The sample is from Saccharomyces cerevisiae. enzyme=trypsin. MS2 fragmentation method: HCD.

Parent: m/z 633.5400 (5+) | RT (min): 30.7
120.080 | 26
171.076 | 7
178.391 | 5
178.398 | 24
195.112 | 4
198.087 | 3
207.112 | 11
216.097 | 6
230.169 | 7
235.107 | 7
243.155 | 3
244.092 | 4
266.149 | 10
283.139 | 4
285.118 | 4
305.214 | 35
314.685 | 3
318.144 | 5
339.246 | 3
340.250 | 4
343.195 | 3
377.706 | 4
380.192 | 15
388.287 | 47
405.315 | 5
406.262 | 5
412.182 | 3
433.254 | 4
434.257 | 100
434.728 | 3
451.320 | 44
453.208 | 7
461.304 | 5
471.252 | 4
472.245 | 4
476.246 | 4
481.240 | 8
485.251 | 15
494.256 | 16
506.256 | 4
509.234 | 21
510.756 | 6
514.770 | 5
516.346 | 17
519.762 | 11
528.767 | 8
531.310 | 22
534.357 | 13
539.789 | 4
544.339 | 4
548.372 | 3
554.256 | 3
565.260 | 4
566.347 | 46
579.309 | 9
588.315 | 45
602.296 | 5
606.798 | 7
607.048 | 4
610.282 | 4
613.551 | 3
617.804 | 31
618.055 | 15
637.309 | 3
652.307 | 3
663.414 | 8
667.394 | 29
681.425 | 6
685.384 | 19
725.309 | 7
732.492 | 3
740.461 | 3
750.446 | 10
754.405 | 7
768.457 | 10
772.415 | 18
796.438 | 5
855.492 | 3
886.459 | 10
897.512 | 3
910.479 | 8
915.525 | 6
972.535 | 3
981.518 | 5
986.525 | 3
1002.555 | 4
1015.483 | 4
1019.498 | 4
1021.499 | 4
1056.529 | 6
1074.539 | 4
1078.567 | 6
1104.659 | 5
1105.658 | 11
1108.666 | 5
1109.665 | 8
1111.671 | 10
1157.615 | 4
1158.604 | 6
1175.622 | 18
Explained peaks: b1 at 434.257; y2 at 566.347; y8^2 at 588.315; y1 at 451.320; intact tag at 305.214; y3 at 667.394; F immonium at 120.080; b2 at 531.310; PPANE internal at 509.234; b4 at 685.384; b5 at 772.415; y8 at 1175.622; TK(tmtpro)-H2O internal at 516.346; PPAN internal at 380.192; TK(tmtpro) internal at 534.357; SF-CO internal at 207.112; SFTK(tmtpro) internal at 768.457; PPA internal at 266.149; b6 at 886.459; y8-H2O^2 at 579.309; y5 at 910.479; FTK(tmtpro)-H2O internal at 663.414; b5-H2O at 754.405; PPGSN internal at 453.208; SF internal at 235.107; y7 at 1078.567; NT internal at 216.097; y8-NH3 at 1158.604; b8-H2O at 1056.529; FTK(tmtpro) internal at 681.425; y4 at 796.438; y6 at 981.518; a1 at 406.262; PP internal at 195.112; y7^2 at 539.789; PPANET internal at 610.282; y8-H2O at 1157.615; b8 at 1074.539; PAN internal at 283.139; NE internal at 244.092; b13-NH3^2 at 986.525; PANE internal at 412.182; PPGSNT internal at 554.256; NT-H2O internal at 198.087
Interpretation: (tmtpro)-EPPGSNTSFSFTK(tmtpro)PPANETDK(tmtpro) (0.99)
PTMs: a TMTpro tag on the N-terminus, a TMTpro tag on K13 and a TMTpro tag on K21; Calculated mass: 3162.6655 Da; Error: -0.6 ppm; Explained intensity: 62%; Bonds covered: 14 of 20; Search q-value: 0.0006; From protein: Nucleoporin NUP1 (NUP1, P20676); Protein positions: 681-701; Species: Saccharomyces cerevisiae; Residues the ladder does not order: P3-G4, T7-S8, F9-K13